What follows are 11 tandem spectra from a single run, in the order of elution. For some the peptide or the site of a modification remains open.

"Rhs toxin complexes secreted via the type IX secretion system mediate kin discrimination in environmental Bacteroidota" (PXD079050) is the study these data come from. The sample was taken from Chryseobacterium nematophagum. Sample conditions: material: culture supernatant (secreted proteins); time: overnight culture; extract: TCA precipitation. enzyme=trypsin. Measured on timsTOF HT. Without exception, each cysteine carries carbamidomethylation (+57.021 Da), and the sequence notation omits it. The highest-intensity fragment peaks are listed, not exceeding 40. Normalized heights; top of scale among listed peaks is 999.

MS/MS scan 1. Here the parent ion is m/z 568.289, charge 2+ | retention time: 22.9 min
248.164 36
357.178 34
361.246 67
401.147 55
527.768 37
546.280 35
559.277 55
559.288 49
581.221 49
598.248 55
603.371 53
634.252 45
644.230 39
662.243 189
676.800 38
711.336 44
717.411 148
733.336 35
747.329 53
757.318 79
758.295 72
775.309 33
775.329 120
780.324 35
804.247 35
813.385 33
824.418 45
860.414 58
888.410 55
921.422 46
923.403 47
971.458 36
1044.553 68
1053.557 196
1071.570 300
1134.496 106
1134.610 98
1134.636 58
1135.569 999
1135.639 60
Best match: [Formyl]-M[Oxidation]DKNEILTK
Chance of being right: 75%
Close rivals: M[Oxidation]DK[Formyl]NEILTK (10%)
Same sequence; the site is what is uncertain.
Peak assignments for the leading candidate:
- parent, 1135.569
- b5, 662.243
- y6, 717.411
- b6, 775.329
- b6-H2O, 757.318
- b6-NH3, 758.295
- y3, 361.246
- a7, 860.414
- b7, 888.410
- b5-CH4SO, 598.248
- b3-H2O, 401.147
- parent-H2O^2, 559.277
- y5, 603.371
- a6, 747.329
- b7-CH4SO, 824.418
- a5, 634.252
- b5-H2O, 644.230
- y2, 248.164
- b8-H2O, 971.458
- internal-NEI, 357.178

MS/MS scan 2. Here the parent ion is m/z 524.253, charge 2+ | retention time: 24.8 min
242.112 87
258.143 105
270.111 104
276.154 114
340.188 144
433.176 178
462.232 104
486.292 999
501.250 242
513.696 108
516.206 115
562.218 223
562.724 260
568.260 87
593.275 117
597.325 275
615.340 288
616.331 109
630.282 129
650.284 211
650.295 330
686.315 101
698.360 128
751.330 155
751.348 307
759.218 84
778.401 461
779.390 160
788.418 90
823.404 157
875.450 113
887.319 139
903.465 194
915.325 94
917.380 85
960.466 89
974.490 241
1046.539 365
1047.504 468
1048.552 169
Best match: DT[Dehydrated]AYEPIEK
Chance of being right: 55%
Close rivals: D[Dehydrated]TAYEPIEK (35%)
Same sequence; the site is what is uncertain.
Peak assignments for the leading candidate:
- y4, 486.292
- parent, 1047.504
- y6, 778.401
- y5, 615.340
- y5-H2O, 597.325
- b5, 562.218
- b4, 433.176
- internal-EPI, 340.188
- y2, 276.154
- y2-H2O, 258.143
- b3, 270.111
- a3, 242.112

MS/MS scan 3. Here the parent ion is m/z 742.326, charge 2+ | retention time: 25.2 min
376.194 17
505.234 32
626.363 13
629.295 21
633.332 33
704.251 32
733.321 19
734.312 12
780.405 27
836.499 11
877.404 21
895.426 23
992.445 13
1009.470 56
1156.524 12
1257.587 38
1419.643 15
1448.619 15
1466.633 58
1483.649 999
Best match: ED[Dehydrated]TFNDFKENSR
Chance of being right: 55%
Close rivals: E[Dehydrated]DTFNDFKENSR (35%)
Same sequence; the site is what is uncertain.
Peak assignments for the leading candidate:
- parent, 1483.649
- y8, 1009.470
- y10, 1257.587
- y5, 633.332
- y4, 505.234
- b6, 704.251
- y6, 780.405
- y7, 895.426
- y10^2, 629.295
- parent-H2O^2, 733.321
- y3, 376.194
- y8-NH3, 992.445

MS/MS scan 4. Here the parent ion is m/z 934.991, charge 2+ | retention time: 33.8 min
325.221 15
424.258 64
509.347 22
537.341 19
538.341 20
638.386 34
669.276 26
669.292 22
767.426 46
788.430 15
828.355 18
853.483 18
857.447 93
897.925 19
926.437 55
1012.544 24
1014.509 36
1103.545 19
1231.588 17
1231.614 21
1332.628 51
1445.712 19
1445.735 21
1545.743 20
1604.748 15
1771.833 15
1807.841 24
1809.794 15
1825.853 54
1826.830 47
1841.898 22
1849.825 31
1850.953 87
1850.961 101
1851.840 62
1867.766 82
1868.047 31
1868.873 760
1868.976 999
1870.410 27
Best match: APGVVITQ[Deamidated]SGTPGNEATIR
Chance of being right: 75%
Close rivals: none
Peak assignments:
- parent, 1868.976
- y8, 857.447
- b5, 424.258
- y13, 1332.628
- b8, 767.426
- b7, 638.386
- b11, 1012.544
- a6, 509.347
- y14, 1445.712
- b6, 537.341
- y12, 1231.588

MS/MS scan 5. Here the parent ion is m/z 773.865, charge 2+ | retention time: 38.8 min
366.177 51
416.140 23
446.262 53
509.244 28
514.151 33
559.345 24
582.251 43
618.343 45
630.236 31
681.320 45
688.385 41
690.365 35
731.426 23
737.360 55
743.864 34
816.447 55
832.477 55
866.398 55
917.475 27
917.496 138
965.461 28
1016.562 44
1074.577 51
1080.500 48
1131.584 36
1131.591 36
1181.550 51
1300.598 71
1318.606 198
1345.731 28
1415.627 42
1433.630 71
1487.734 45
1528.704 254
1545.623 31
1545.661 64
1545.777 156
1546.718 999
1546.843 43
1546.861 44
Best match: IDHTDVEEVYNGR
Chance of being right: 99%
Close rivals: none
Peak assignments:
- parent, 1546.718
- y11, 1318.606
- y11-H2O, 1300.598
- y12, 1433.630
- y6, 737.360
- y7, 866.398
- y10, 1181.550
- b3, 366.177
- y9, 1080.500
- b6, 681.320
- b5, 582.251
- y12-H2O, 1415.627
- y4, 509.244
- y8, 965.461

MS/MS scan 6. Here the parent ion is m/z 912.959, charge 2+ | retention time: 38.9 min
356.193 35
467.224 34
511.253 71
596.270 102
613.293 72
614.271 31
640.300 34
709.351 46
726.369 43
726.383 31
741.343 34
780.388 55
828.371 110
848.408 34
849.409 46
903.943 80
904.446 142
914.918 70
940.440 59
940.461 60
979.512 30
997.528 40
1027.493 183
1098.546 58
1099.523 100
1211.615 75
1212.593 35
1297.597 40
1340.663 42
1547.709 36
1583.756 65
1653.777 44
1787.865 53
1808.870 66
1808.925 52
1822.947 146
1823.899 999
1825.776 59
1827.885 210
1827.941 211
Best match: QINQELASLSTQ[Deamidated]YSNK
Chance of being right: 60%
Close rivals: QINQELASLSTQYSNK picked at isotope +1 (35%)
The extra dalton could be deamidation or an isotope peak.
Peak assignments for the leading candidate:
- parent-NH3^2, 904.446
- y7, 828.371
- b5-NH3, 596.270
- y10, 1099.523
- parent-H2O^2, 903.943
- b5, 613.293
- y4, 511.253
- y14, 1583.756
- b7-NH3, 780.388
- b6-NH3, 709.351
- b9, 997.528
- b14-NH3, 1547.709
- y11, 1212.593
- b3, 356.193
- y5, 640.300
- y6, 741.343
- b4-NH3, 467.224
- b6, 726.383
- b9-H2O, 979.512

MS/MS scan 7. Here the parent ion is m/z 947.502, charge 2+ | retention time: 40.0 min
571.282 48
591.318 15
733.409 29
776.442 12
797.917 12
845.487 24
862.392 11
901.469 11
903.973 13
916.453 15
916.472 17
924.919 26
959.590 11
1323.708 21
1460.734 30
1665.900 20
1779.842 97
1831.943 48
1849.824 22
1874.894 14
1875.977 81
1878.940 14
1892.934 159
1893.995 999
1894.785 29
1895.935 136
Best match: NNDKVYNSLITGN[Deamidated]LTVK
Chance of being right: 55%
Close rivals: none
Peak assignments:
- parent, 1893.995
- b5, 571.282
- y7, 733.409
- y12, 1323.708
- y15, 1665.900
- y9, 959.590

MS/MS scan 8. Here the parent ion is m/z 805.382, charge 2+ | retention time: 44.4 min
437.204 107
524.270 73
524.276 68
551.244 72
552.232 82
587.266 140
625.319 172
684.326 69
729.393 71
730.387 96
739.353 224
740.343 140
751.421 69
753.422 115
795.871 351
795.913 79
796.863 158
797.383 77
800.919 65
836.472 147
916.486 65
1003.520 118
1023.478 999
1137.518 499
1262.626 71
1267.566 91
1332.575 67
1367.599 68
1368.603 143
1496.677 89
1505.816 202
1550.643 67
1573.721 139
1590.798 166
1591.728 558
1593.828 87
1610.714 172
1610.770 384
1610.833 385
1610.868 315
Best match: Q[Deamidated]LTENPWDTFETK
Chance of being right: 50%
Close rivals: QLTENPWDTFETK picked at isotope +1 (45%)
The extra dalton could be deamidation or an isotope peak.
Peak assignments for the leading candidate:
- y8, 1023.478
- y9, 1137.518
- y5, 625.319
- parent-NH3^2, 796.863
- b5, 587.266
- y6, 740.343
- y4, 524.270
- b6, 684.326
- y11, 1367.599

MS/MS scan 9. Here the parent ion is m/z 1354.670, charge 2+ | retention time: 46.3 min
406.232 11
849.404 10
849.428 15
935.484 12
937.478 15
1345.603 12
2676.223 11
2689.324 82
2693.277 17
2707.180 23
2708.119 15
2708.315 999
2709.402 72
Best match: YSQ[Deamidated]NELLTWNNPNVVSQNVTTASK
Chance of being right: 20%
Close rivals: YSQNELLTWNNPNVVSQNVTTASK picked at isotope +1 (15%); YSQN[Deamidated]ELLTWNNPNVVSQNVTTASK (15%)
Peak assignments for the leading candidate:
- parent, 2708.315
- y9, 935.484
- y4, 406.232
- b7, 849.404

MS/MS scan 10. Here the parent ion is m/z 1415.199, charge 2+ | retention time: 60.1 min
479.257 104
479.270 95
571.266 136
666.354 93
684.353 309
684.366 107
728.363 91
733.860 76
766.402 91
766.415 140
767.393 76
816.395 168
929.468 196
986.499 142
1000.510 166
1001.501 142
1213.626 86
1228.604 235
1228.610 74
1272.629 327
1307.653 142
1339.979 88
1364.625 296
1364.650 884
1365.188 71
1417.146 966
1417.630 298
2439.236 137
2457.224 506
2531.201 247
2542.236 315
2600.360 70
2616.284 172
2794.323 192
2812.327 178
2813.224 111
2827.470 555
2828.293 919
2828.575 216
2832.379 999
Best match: DVASPTIMGLDSNNLSNVAYSSIFANK picked at isotope +1
Chance of being right: 50%
Close rivals: DVASPTIMGLDSNN[Deamidated]LSNVAYSSIFANK (15%); DVASPTIMGLDSN[Deamidated]NLSNVAYSSIFANK (15%)
Peak assignments for the leading candidate:
- b7, 684.353
- y8, 929.468
- y9, 1000.510
- y25^2, 1307.653
- y7, 766.415
- b6, 571.266
- y4, 479.257
- b7-H2O, 666.354
- y11, 1213.626
- y23^2, 1228.610

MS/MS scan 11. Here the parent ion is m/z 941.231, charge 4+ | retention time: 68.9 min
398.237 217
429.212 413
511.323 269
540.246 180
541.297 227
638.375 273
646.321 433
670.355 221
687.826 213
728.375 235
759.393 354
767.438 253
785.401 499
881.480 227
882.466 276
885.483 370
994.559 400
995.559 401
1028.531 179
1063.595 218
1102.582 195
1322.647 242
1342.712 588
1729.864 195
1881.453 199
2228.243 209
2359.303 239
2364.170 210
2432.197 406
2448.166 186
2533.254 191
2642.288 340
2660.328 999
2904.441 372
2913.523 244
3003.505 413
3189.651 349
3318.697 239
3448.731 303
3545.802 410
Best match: VLNALQQNIANYEQQ[Deamidated]FGEIKEVEPFVLGASNVQA
Chance of being right: 35%
Close rivals: VLNALQQNIANYEQ[Deamidated]QFGEIKEVEPFVLGASNVQA (30%); VLNALQQNIANYEQQFGEIKEVEPFVLGASNVQA picked at isotope +1 (15%)
Peak assignments for the leading candidate:
- b23, 2660.328
- b12, 1342.712
- y7, 646.321
- b26, 3003.505
- b21, 2432.197
- b9 13C, 995.559
- b9, 994.559
- b25, 2904.441
- y8, 759.393
- b23-H2O, 2642.288
- b5, 511.323
- b7, 767.438
- b8, 881.480
- b4, 398.237
- parent^2, 1881.453
- y11, 1102.582